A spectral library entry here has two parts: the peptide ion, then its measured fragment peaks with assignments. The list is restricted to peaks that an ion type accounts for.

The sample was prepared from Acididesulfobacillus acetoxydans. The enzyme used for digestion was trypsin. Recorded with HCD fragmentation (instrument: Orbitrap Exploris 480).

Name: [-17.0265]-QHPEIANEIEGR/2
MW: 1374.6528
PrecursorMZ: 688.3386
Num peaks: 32
102.056 1 imm. E
110.072 2 imm. H
175.120 4 y1+
199.110 2 int(PE-CO)
221.103 14 a2+
227.104 12 int(PE)
232.142 7 y2+
249.098 28 b2+
340.187 4 int(PEI)
346.155 2 b3+
361.185 4 y3+
411.226 2 int(PEIA)
447.203 2 a4+
474.271 4 y4+
475.196 13 b4+
555.287 4 y10-H2O++
555.779 2 y10-NH3++
560.285 4 a5+
564.291 32 y10++
588.284 6 b5+
603.313 4 y5+
632.817 2 y11++
654.313 2 int(PEIANE)
659.327 3 b6+
679.338 5 precursor-H2O++
717.353 11 y6+
788.394 30 y7+
901.478 19 y8+
1030.515 10 y9+
1110.550 4 y10-NH3+
1127.575 100 y10+
1144.546 2 b10+
Estimated probability: 99%

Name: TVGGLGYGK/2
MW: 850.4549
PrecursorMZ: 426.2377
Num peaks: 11
129.103 91 y1-H2O+
130.087 6 y1-NH3+
136.076 51 imm. Y
147.114 10 y1+
173.130 100 a2+
201.125 13 b2+
204.136 12 y2+
240.135 6 b3-H2O+
367.202 9 y3+
424.223 13 y4+
651.350 83 y7+
Estimated probability: 99%